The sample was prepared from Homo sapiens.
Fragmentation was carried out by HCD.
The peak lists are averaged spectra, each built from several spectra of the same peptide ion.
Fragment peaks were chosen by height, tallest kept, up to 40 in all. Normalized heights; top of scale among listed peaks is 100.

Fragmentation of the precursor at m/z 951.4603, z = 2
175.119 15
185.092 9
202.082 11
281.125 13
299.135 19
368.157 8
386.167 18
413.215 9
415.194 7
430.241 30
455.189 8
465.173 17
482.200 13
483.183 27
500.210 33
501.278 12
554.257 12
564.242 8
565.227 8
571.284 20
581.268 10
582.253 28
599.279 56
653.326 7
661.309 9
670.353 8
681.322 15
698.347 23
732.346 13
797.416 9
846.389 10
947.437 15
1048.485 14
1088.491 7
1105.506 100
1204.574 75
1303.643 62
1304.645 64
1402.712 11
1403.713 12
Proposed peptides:
#1 PSNSNVVVGTTNAC[Carbamidomethyl]APSAR (high)
Modifications: carbamidomethylation on C14 | Formula: C76H128N26O29S | Calculated monoisotopic mass: 1900.9061 Da | Protein's organism: Homo sapiens | Order taken from the database: P1-S2, P16-A18
Ion assignments: 175.119: y1+; 185.092: b2+; 202.082: int. SN; 281.125: b3-H2O+; 299.135: b3+; 368.157: b4-H2O+; 386.167: b4+; 413.215: y4-NH3+; 415.194: int. NSNV; 430.241: y4+; 482.200: b5-H2O+; 483.183: b5-NH3+; 500.210: b5+; 501.278: y5+; 571.284: a6+; 581.268: b6-H2O+; 582.253: b6-NH3+; 599.279: b6+; 661.309: y6+; 670.353: a7+; 681.322: b7-NH3+; 698.347: b7+; 732.346: y7+; 797.416: b8+; 846.389: y8+; 947.437: y9+; 1048.485: y10+; 1105.506: y11+; 1204.574: y12+; 1303.643: y13+; 1304.645: y13+ isotope; 1402.712: y14+; 1403.713: y14+ isotope